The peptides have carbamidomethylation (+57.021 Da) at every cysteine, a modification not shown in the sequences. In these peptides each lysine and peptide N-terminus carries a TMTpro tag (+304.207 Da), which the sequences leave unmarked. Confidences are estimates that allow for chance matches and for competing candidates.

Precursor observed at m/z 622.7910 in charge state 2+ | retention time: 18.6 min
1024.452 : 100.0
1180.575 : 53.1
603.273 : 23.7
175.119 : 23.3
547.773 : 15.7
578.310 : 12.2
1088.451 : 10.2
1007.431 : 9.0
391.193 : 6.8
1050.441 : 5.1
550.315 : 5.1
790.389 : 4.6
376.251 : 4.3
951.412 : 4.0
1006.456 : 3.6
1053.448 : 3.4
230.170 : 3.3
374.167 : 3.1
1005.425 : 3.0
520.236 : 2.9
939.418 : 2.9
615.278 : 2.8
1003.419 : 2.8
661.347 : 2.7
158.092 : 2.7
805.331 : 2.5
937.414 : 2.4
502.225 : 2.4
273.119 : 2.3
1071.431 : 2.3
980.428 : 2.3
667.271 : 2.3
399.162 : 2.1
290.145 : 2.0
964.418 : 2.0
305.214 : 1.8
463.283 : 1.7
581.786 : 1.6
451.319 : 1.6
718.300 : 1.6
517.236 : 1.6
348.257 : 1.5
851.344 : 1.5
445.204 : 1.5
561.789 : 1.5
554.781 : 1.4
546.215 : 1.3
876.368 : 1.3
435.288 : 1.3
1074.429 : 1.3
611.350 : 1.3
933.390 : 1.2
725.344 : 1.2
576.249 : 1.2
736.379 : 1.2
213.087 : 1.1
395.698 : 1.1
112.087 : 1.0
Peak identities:
| m/z | ion |
|---|---|
| 175.119 | y1 +R |
| 290.145 | y2 +D |
| 391.193 | y3 +T |
| 520.236 | y4 +E |
| 667.271 | y5 +M(ox) |
| 376.251 | b1 +A |
| 463.283 | b2 +S |
| 578.310 | b3 +D |
| 725.344 | b4 +M(ox) |
| 158.092 | y1-NH3 |
| 273.119 | y2-NH3 |
| 374.167 | y3-NH3 |
| 502.225 | y4-H2O |
| 603.273 | y5-CH4SO |
| 718.300 | y6-CH4SO |
| 805.331 | y7-CH4SO |
| 661.347 | b4-CH4SO |
| 790.389 | b5-CH4SO |
| 348.257 | a1 |
| 435.288 | a2 |
| 550.315 | a3 |
| 112.087 | imm(R-NH3) |
| 305.214 | intact tag |
Sequence: ASDM(ox)ETDR, probability 99%
Elemental formula: C42[13C]7H82N12[15N]2O21S
Theoretical neutral mass: 1243.5675 Da
Mass error: -0.1 ppm
Intensity explained: 31%
Backbone bonds with an ion: 7 of 7
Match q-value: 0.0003
Source protein: Cordon-bleu protein-like 1 (Cobll1, Q3UMF0)
Residues: 636-643
Precursor neutral mass: 1243.567 Da

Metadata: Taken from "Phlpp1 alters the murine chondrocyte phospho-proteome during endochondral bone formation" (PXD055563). Sample from Mus musculus. Proteins were digested with trypsin. MS used: Orbitrap Fusion Lumos.